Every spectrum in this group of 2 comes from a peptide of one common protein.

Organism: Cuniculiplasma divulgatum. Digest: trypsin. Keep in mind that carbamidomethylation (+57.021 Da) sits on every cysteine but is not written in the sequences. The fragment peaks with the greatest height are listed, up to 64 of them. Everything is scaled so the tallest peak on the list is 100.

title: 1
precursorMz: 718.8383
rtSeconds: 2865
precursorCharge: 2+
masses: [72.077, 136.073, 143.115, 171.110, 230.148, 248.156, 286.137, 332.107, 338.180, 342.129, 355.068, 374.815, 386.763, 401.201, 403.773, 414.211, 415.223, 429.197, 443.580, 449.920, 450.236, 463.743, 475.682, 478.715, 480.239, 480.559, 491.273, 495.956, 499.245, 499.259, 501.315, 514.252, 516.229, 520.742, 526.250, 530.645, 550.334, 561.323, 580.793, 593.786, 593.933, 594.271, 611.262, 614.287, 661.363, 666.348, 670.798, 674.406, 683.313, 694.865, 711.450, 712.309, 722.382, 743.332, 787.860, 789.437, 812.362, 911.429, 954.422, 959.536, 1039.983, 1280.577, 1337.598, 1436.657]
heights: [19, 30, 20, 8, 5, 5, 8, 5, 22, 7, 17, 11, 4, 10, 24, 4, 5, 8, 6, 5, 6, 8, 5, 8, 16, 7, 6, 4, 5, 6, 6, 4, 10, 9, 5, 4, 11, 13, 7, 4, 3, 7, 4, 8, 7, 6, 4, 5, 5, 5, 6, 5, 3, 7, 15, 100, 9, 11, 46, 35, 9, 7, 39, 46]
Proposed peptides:
1. VGMTHVEMVDYR (prob. 0.99)
Annotation: [(338.180, "y2"), (683.313, "y5"), (812.362, "y6"), (911.429, "y7"), (1280.577, "y10"), (1337.598, "y11"), (526.250, "b5"), (516.229, "y8-NH3²⁺"), (1436.657, "prec"), (136.073, "immonium Y")]

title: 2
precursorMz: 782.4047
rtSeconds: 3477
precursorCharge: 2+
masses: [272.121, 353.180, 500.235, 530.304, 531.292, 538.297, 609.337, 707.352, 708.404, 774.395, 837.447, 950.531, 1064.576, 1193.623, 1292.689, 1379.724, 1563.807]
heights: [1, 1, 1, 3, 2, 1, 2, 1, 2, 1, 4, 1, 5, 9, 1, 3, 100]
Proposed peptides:
1. SPSVENLEVAYISR (prob. 0.99)
Annotation: [(538.297, "y4"), (609.337, "y5"), (708.404, "y6"), (837.447, "y7"), (950.531, "y8"), (1064.576, "y9"), (1193.623, "y10"), (1292.689, "y11"), (1379.724, "y12"), (272.121, "b3"), (500.235, "b5"), (353.180, "b4-H2O"), (1563.807, "prec")]

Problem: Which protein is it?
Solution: 50S ribosomal protein L3 (CPM_1570, A0A1N5W1G5).

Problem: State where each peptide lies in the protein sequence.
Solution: VGMTHVEMVDYR (47-58), SPSVENLEVAYISR (310-323).

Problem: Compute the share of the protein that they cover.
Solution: They cover 8% of the protein, 26 of its 329 residues.